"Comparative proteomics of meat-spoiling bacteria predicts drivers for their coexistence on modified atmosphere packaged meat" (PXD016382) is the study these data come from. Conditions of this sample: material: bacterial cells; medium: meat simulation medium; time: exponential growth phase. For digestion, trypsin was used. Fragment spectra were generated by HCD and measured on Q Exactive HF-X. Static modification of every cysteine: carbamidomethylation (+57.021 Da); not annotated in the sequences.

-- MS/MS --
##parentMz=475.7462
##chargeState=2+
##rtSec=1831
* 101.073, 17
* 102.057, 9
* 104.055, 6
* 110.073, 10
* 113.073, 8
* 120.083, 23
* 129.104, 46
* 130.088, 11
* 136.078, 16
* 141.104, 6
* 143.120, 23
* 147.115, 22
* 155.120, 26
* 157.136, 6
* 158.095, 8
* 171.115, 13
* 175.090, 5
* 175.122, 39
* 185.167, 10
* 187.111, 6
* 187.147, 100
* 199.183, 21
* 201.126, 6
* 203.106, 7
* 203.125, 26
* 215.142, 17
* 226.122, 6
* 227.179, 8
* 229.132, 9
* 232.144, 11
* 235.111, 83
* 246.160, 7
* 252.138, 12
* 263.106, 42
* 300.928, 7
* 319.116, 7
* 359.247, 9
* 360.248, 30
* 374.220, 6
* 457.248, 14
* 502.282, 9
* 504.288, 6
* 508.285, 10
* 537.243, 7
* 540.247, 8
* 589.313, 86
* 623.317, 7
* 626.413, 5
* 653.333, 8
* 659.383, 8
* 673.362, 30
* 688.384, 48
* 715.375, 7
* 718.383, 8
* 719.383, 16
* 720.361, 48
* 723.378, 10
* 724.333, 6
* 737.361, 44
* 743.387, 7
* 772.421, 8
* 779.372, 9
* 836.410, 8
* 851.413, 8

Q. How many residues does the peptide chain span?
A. It has 8 residues.

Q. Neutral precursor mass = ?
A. M = (m/z − 1.00728) × 2 = 949.478 Da.

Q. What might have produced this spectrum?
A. DFVSQQAR
Chance of being right: 0.99

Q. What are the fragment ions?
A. 101.07: Q immonium, 120.08: F immonium, 158.10: y1-NH3, 175.12: y1, 229.13: y2-NH3, 235.11: a2, 246.16: y2, 263.11: b2, 374.22: y3, 502.28: y4, 589.31: y5, 688.38: y6

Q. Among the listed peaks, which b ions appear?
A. b2.

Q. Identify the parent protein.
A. PLP-dependent aminotransferase family protein (MX635_00500, A0AAW8R5D8, Carnobacterium divergens), residues 375 to 382; it is shared, with other genes numbering 1.